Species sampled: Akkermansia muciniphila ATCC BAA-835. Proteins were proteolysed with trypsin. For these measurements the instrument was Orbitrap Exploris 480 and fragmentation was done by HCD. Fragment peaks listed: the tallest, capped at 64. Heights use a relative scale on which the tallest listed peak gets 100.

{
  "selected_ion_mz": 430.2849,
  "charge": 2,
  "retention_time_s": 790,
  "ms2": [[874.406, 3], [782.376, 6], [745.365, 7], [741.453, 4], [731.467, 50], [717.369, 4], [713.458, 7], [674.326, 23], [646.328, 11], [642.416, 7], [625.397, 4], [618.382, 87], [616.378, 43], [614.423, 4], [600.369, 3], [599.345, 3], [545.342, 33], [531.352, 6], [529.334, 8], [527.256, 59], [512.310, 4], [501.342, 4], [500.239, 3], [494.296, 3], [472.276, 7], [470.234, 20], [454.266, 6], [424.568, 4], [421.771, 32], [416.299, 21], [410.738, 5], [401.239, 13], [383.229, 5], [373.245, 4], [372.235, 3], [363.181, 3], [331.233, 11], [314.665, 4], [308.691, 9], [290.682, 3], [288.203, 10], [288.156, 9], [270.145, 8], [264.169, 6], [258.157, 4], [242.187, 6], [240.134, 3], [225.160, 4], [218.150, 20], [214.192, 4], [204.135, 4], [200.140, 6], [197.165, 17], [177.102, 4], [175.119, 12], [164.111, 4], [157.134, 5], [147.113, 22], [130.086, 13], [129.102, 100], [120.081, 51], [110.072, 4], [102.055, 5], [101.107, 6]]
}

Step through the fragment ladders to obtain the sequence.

At charge 2+, a precursor m/z of 430.2849 gives a neutral mass of 858.555 Da.

y series, C-terminal residue first, counted from water plus a proton (19.018):
y1 147.113: +128.095 = K
y2 218.150: +71.037 = A
y3 331.233: +113.083 = L/I
y5 531.352: +200.119 = possibly L/I + S, or T + V (order not shown)
y6 618.382: +87.030 = S
y7 731.467: +113.085 = L/I
Remaining mass between the last y ion and MH+: 128.10 = K

b series, read from the N-terminus, beginning at a proton (1.007):
b2 242.187: +241.180 = possibly K + L/I (order not shown)
b ion 529.334: +287.147 = possibly M + R (order not shown)
b ion 642.416: +113.082 = L/I
b ion 713.458: +71.042 = A
Whole peptide (MH+, less water) minus the last b ion: 128.09 = K

Reading, N- to C-terminus: KLS[200.119 Da]LAK (unresolved stretches are given as masses). L is written for L/I.

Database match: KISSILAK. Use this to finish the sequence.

200.119: SI, 200.116 by calculation
The peptide's calculated mass is 858.554 Da.

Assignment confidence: 0.99
Ions assigned: 147.113 y(1), 218.150 y(2), 331.233 y(3), 531.352 y(5), 618.382 y(6), 731.467 y(7), 242.187 b(2), 529.334 b(5), 642.416 b(6), 713.458 b(7), 129.102 y(1)-H2O, 130.086 y(1)-NH3, 200.140 y(2)-H2O, 600.369 y(6)-H2O, 225.160 b(2)-NH3, 512.310 b(5)-NH3, 625.397 b(6)-NH3, 101.107 a(1), 214.192 a(2), 501.342 a(5), 614.423 a(6), 421.771 prec-NH3++, 270.145 ISS-H2O internal, 288.156 ISS internal, 401.239 ISSI internal